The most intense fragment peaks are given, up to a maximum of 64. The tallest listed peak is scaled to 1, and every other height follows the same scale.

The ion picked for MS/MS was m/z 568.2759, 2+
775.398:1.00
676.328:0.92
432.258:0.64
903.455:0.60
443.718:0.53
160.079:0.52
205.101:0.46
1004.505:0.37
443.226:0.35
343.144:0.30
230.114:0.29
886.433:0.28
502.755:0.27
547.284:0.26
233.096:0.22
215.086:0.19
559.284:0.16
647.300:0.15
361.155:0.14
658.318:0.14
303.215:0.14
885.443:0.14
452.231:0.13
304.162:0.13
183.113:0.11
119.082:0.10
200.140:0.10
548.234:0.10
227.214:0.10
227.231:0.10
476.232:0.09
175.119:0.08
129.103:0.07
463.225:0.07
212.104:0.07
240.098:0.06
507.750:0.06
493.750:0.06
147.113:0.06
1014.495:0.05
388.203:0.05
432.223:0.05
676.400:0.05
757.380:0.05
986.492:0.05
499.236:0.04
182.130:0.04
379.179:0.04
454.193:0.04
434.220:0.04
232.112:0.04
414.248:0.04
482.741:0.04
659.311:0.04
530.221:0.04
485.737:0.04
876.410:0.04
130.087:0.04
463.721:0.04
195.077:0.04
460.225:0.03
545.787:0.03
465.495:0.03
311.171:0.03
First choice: MTQVEDERK
Reliability: 99%
Next best: none close
Calculated monoisotopic mass: 1134.5339 Da
Precursor error: +2.9 ppm
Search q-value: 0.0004
Neutral mass: 1134.537 Da
Cleavage: one end was not made by the enzyme
Peak annotations: 775.40 -> y6, 676.33 -> y5, 432.26 -> y3, 903.46 -> y7, 443.72 -> y7-NH3++, 205.10 -> a2, 1004.51 -> y8, 443.23 -> y7-H2O++, 343.14 -> b3-H2O, 230.11 -> TQ internal, 886.43 -> y7-NH3, 502.76 -> y8++, 547.28 -> y4, 233.10 -> b2, 215.09 -> b2-H2O, 361.16 -> b3, 658.32 -> y5-H2O, 303.22 -> y2, 885.44 -> y7-H2O, 452.23 -> y7++, 129.10 -> y1-H2O, 212.10 -> TQ-H2O internal, 493.75 -> y8-H2O++, 147.11 -> y1, 388.20 -> y6++, 757.38 -> y6-H2O, 986.49 -> y8-H2O, 414.25 -> y3-H2O, 530.22 -> EDER internal, 130.09 -> y1-NH3, 460.23 -> b4

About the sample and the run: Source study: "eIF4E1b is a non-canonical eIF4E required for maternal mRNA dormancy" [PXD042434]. The sample originates from Danio rerio. Peptides were generated by digestion with trypsin. Fragmentation was carried out by HCD.